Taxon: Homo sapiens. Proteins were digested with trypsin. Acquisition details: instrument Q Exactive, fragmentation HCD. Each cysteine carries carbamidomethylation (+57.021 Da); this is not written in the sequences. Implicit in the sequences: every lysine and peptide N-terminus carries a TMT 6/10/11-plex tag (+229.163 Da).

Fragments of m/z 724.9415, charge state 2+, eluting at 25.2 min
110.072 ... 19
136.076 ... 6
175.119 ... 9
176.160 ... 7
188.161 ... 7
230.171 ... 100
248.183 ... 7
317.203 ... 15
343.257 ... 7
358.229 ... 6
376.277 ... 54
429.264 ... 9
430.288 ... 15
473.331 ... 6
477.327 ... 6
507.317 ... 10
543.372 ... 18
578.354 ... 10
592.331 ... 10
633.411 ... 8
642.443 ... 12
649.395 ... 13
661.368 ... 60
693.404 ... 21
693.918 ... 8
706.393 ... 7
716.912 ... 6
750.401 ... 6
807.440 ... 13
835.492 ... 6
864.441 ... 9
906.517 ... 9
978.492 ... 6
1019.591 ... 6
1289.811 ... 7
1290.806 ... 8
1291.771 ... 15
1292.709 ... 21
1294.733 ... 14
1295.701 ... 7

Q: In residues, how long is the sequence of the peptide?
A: It contains 9 residues.

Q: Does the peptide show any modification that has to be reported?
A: Negative.

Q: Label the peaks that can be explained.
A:
  376.28 y1
  706.39 y4
  807.44 y5
  906.52 y6
  1019.59 y7
  317.20 b1
  430.29 b2
  543.37 b3
  642.44 b4
  230.17 whole tag

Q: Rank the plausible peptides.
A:
- SILVTSQDK | 99%

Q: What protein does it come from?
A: Ral guanine nucleotide dissociation stimulator (RALGDS, Q12967), residues 816 to 824 (other genes whose proteins hold it: 1).

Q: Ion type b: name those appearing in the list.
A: b1, b2, b3 and b4.